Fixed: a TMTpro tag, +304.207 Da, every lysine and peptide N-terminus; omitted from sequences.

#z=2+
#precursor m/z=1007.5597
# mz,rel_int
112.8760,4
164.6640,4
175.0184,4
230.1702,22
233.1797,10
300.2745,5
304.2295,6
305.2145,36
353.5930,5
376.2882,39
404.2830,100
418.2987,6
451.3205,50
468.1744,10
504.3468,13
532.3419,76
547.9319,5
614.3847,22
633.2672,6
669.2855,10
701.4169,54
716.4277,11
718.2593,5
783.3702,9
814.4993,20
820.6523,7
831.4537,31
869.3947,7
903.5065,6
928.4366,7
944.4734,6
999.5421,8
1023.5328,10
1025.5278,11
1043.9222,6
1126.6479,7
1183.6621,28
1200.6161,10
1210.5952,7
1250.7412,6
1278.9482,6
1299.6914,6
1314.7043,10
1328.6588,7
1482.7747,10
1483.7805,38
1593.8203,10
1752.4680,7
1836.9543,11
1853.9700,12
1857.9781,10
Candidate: VQPSDGPSQISYK (very high)
Modifications: only the fixed ones
Matched intensity: 63%
Bonds covered: 9 of 12
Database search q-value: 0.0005
Protein: Envoplakin (Evpl, Q9D952)
Residues: 774-786
Neutral mass: 2013.105 Da
What each peak is: whole tag = 305.2145 | a1 = 376.2882 | b1 = 404.2830 | y1 = 451.3205 | a2 = 504.3468 | b2 = 532.3419 | y2 = 614.3847 | y3 = 701.4169 | b4 = 716.4277 | y4 = 814.4993 | b5 = 831.4537 | y7 = 1126.6479 | y8 = 1183.6621 | b9 = 1200.6161 | y11 = 1482.7747 | y12-NH3 = 1593.8203

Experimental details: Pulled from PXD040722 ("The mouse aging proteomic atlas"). The sample originates from Mus musculus. The sample: strain: C57BL/6J; genotype: wild type; mixed in run: ages 6, 15, 24 and 30 months. enzyme=trypsin. The peptides were measured on Orbitrap Fusion Lumos.